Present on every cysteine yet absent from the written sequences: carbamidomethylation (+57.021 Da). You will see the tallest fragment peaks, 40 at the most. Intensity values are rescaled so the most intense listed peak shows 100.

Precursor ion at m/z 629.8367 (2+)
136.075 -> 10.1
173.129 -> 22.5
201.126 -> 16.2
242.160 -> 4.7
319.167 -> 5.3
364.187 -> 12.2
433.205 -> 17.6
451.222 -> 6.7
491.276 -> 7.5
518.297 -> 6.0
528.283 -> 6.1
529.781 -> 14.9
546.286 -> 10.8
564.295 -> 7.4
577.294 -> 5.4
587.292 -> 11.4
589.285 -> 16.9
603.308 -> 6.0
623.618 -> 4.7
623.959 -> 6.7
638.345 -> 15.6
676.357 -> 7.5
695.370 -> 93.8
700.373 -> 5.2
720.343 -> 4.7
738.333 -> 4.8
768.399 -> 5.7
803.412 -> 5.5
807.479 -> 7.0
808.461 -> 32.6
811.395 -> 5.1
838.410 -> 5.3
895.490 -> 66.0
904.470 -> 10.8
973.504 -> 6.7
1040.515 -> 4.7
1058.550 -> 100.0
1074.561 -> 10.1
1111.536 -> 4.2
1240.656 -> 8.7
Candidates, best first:
1. SIYSLGFSASVK - 99%
Modifications: none
Formula: C58H91N13O18
Precursor error: -1.3 ppm
Explained intensity: 74%
Cleavages seen: 6 of 11
Peak assignments:
ion	m/z
imm. Y	136.075
a2	173.129
b2	201.126
b3	364.187
b4-H2O	433.205
b4	451.222
y5	491.276
y10(2+)	529.781
b5-H2O	546.286
b5	564.295
b6-H2O	603.308
y6	638.345
y7	695.370
b7	768.399
y8	808.461
y9	895.490
y10	1058.550

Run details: Proteins were proteolysed with trypsin. Acquisition was done on TripleTOF 5600.